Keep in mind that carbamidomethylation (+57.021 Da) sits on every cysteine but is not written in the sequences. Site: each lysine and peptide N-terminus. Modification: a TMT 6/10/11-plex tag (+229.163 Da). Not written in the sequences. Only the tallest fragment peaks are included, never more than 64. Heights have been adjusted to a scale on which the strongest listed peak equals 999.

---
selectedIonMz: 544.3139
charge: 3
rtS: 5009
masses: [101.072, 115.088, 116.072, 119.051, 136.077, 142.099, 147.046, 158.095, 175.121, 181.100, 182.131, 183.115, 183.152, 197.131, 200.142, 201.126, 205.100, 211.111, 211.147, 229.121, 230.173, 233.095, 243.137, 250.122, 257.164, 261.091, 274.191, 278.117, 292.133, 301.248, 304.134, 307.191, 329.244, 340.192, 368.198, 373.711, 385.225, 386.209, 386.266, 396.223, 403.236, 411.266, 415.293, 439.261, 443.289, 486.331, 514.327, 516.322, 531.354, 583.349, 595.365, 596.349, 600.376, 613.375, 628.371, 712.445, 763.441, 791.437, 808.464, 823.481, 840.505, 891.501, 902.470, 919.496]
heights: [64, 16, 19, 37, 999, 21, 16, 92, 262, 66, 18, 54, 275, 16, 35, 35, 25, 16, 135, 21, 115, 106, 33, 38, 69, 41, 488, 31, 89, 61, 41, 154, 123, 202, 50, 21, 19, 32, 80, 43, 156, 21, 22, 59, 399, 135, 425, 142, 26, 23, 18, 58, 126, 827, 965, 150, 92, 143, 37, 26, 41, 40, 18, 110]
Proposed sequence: VGGANYQVPIEVR (99%)
Monoisotopic mass: 1629.9041 Da
Matched intensity: 91%
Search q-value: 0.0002
Species: Desulfitobacterium hafniense
Order not shown by the fragments: none
Peaks accounted for: 101.072 immonium Q | 136.077 immonium Y | 158.095 y1-17 | 175.121 y1 | 183.152 internal PI-28 | 197.131 internal VP | 201.126 internal EV-28 | 211.111 internal EV-18 | 211.147 internal PI | 229.121 internal EV | 230.173 whole tag | 243.137 internal IE | 250.122 internal NY-28 | 257.164 y2-17 | 274.191 y2 | 278.117 internal NY | 292.133 internal YQ | 301.248 a1 | 307.191 y5^2+ | 329.244 b1 | 340.192 internal PIE | 385.225 y3-18 | 386.209 y3-17 | 386.266 b2 | 403.236 y3 | 415.293 a3 | 439.261 internal VPIE | 443.289 b3 | 486.331 a4 | 514.327 b4 | 516.322 y4 | 595.365 y5-18 | 596.349 y5-17 | 600.376 a5 | 613.375 y5 | 628.371 b5 | 712.445 y6 | 763.441 a6 | 791.437 b6 | 823.481 y7-17 | 840.505 y7 | 891.501 a7 | 902.470 b7-17 | 919.496 b7

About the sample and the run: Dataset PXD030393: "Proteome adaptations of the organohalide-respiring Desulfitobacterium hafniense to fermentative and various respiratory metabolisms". Organism(s): Desulfitobacterium hafniense DCB-2. Sample details: strain: DCB-2; material: cells; extract: OFF-Gel peptide fraction; fraction: 07. The peptides result from digestion with trypsin. Instrument: Orbitrap Fusion Lumos (fragmentation by HCD).